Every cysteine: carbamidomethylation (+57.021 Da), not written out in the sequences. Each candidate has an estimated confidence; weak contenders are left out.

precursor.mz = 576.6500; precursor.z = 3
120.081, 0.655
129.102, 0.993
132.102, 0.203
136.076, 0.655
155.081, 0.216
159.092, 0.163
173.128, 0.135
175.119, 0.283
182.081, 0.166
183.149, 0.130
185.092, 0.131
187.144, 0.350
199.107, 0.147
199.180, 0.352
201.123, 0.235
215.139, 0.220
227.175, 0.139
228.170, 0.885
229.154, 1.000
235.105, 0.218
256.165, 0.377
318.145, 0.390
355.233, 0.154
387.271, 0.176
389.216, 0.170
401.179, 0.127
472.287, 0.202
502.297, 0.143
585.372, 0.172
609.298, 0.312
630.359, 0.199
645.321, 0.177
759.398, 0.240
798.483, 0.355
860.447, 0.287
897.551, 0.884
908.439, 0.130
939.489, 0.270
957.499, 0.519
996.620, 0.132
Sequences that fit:
1. LIQPGYVPTEQDVLR, almost certain, 99%
Modifications: none
Calculated mass: 1726.9254 Da
Precursor error: +1.6 ppm
Matched intensity: 30%
Bonds covered: 9 of 14
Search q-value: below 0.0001
Protein: Guanine nucleotide-binding protein (G protein), alpha transducing activity polypeptide 1 (gnat1, Q90WX6)
Position in protein: 158-172
Precursor neutral mass: 1726.928 Da
Identified fragments:
  136.076 immonium Y
  175.119 y1
  199.180 a2
  227.175 b2
  318.145 internal PGY
  355.233 b3
  387.271 y3
  502.297 y4
  630.359 y5
  759.398 y6
  860.447 y7
  939.489 y8-H2O
  957.499 y8

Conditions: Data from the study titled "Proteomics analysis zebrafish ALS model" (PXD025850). Sample origin: Danio rerio. Sample details: material: whole larvae; time: 6 days post fertilization. The digestion used trypsin. Which instrument? Q Exactive.